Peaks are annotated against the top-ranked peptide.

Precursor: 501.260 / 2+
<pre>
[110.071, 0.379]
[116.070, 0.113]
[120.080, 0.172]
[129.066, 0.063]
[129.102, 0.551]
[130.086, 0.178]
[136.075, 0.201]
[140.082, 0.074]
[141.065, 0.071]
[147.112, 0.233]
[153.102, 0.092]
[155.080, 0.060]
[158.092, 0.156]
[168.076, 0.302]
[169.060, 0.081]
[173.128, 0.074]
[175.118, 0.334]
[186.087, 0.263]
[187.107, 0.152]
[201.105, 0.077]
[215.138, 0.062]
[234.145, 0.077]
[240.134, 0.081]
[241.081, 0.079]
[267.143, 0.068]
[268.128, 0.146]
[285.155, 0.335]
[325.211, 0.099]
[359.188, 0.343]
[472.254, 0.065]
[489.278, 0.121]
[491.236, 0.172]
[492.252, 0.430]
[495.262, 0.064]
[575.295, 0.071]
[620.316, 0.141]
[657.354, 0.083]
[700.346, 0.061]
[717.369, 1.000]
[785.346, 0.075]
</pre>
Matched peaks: 158.092 a2, 168.076 b2-H2O, 169.060 b2-NH3, 175.118 y1, 186.087 b2, 267.143 b3-H2O, 268.128 b3-NH3, 285.155 b3, 359.188 y6++, 472.254 y4-NH3, 489.278 y4, 492.252 p-H2O++, 620.316 y5, 700.346 y6-NH3, 717.369 y6
Best hit: QGVPMNSLR, probability 0.99
Calculated mass: 1000.5124 Da
Organism: Homo sapiens
Precursor neutral mass: 1000.505 Da

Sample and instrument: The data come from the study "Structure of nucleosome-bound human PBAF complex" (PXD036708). The sample was obtained from Homo sapiens. The sample: strain: Expi293F; material: purified recombinant PBAF complex bound to acetylated nucleosome; treatment: DSS cross-linking with ADP-BeF3. Cleavage enzyme: trypsin. Instrument: Q Exactive; fragmentation: HCD.